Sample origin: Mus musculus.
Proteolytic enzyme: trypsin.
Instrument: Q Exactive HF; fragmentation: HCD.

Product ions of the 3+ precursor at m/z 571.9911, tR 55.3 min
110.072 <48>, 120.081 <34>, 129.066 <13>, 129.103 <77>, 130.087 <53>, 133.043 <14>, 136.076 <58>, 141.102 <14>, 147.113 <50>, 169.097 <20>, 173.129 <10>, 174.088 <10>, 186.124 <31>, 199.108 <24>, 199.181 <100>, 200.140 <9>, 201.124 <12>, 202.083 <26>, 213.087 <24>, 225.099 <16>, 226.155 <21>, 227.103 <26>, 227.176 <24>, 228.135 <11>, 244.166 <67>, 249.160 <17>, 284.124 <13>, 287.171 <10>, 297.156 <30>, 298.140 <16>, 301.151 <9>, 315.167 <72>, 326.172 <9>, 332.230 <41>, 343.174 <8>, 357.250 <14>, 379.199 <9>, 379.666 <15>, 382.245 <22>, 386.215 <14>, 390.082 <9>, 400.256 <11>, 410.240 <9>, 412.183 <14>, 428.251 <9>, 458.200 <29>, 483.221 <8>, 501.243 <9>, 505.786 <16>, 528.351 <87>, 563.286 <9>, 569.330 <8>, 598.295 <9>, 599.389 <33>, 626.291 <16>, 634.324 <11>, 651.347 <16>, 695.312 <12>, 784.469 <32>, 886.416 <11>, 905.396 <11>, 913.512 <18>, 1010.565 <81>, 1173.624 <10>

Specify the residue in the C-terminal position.
K, lysine.

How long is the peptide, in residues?
A total of 15 residues.

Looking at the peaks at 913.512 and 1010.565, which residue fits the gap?
Between the peaks lies a gap of 97.053, matching proline (P), for which the residue mass is 97.053.

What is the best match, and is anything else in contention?
LINSLYPEGQAPVK(cam)K - 0.90

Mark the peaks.
199.181 (a2); 528.351 (y4); 1010.565 (y9); 129.103 (y1-H2O); 315.167 (INS internal); 136.076 (Y immonium); 130.087 (y1-NH3); 147.113 (y1); 332.230 (y2); 599.389 (y5); 784.469 (y7); 297.156 (QAP internal); 227.176 (b2); 382.245 (PVK(cam) internal); 913.512 (y8); 505.786 (y9 2+); 412.183 (PEGQ internal); 284.124 (PEG internal); 400.256 (a4); 1173.624 (y10); 410.240 (b4-H2O); 428.251 (b4); 483.221 (PEGQA internal)

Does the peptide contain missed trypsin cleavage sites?
No missed cleavages.

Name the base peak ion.
m/z 199.181 corresponds to a2, i.e. the first 2 residues (LI), charge 1+, minus CO.